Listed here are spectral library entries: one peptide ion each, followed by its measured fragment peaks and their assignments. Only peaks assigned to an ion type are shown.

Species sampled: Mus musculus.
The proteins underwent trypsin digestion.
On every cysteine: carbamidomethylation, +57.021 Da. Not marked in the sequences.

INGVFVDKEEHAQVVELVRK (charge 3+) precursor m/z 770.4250
110.071 : 164 = Imm-H
120.081 : 177 = Imm-F
129.102 : 224 = y1-H2O
172.072 : 137 = internal NG
228.134 : 291 = b2
271.140 : 180 = internal NGV
285.156 : 633 = b3
356.229 : 155 = a4
384.225 : 102 = b4
515.364 : 123 = y4
589.854 : 97 = y10++
644.407 : 226 = y5
694.716 : 121 = y18+++
718.898 : 103 = y12++
732.730 : 180 = y19+++
734.364 : 108 = b13++
743.477 : 357 = y6
764.755 : 139 = prec-NH3+++
782.942 : 278 = y13++
840.457 : 364 = y14++
842.544 : 289 = y7
889.990 : 366 = y15++
955.018 : 94 = y16-NH3++
963.528 : 1000 = y16++
970.606 : 287 = y8
1098.593 : 203 = y19++
1178.699 : 120 = y10
1307.741 : 97 = y11
Chance of being right: 0.99

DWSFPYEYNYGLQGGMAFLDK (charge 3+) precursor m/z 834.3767
101.071 : 206 = Imm-Q
120.081 : 666 = Imm-F
129.102 : 252 = y1-H2O
136.076 : 1000 = Imm-Y
147.113 : 258 = y1
159.092 : 144 = Imm-W
233.128 : 324 = internal PY-CO
261.123 : 278 = internal PY
262.140 : 368 = y2
274.119 : 713 = a2
278.113 : 188 = internal YN
284.102 : 194 = b2-H2O
371.134 : 597 = b3-H2O
375.224 : 338 = y3
389.144 : 366 = b3
390.165 : 544 = internal PYE
474.735 : 140 = y9-H2O++
518.203 : 200 = b4-H2O
522.292 : 383 = y4
553.227 : 185 = internal PYEY
593.331 : 287 = y5
667.267 : 170 = internal PYEYN
781.391 : 252 = y7
830.330 : 141 = internal PYEYNY
838.412 : 994 = y8
949.446 : 385 = y9-NH3
966.471 : 344 = y9
1079.554 : 139 = y10
1136.575 : 424 = y11
1299.646 : 138 = y12
Chance of being right: 0.99